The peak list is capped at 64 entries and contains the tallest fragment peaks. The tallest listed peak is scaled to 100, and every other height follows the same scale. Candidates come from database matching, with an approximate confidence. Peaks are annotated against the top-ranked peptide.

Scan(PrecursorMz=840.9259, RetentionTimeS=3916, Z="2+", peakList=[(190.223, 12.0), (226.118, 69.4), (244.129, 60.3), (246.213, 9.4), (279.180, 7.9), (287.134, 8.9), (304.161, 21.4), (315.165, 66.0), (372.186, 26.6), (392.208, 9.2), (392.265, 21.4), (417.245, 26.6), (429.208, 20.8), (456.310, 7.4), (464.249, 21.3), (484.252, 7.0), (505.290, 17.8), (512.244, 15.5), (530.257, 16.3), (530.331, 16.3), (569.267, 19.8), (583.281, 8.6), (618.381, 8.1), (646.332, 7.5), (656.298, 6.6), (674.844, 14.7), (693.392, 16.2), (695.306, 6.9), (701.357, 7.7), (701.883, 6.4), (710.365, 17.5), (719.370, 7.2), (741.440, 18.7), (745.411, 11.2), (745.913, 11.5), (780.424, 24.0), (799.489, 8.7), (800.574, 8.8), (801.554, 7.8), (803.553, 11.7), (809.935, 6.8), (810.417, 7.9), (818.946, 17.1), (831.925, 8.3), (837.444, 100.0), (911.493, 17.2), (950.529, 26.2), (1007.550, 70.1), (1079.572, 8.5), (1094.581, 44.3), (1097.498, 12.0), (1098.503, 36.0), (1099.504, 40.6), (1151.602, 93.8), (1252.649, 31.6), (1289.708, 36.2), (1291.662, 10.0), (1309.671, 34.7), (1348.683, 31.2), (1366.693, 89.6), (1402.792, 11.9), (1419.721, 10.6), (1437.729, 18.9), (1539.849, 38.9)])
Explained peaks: y2 +ER = 304.161, y3 +L = 417.245, y4 +L = 530.331, y5 +Y = 693.392, y6 +S = 780.424, y7 +G = 837.444, y8 +L = 950.529, y9 +G = 1007.550, y10 +S = 1094.581, y11 +G = 1151.602, y12 +T = 1252.649, y13 +G = 1309.671, y14 +G = 1366.693, y15 +A = 1437.729, y15^2+ = 719.370, b2 +[+43.0058]-SI = 244.129, b3 +A = 315.165, b4 +G = 372.186, b5 +G = 429.208, b6 +T = 530.257, y2-17 = 287.134, y13-18 = 1291.662, y13-18^2+ = 646.332, y14-18 = 1348.683, y14-18^2+ = 674.844, y15-18 = 1419.721, y15-18^2+ = 710.365, b2-18 = 226.118, b6-18 = 512.244, b7-18 = 569.267, b8-18 = 656.298, precursor-18^2+ = 831.925
Potential peptides: {"[+43.0058]-SIAGGTGSGLGSYLLER": "secure, 99%"}
Molecular formula: C71H117N21O26
Monoisotopic mass: 1679.8479 Da
Explained intensity: 69%
Bond coverage: 14 of 16
Order not shown by the fragments: S1-I2, E16-R17

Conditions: Species: Homo sapiens. Conditions of this sample: strain: BT-474; material: cultured breast cancer cells; extract: full proteome, hydrophilic strong anion exchange fractionation; fraction: 7. The data were collected using HCD fragmentation.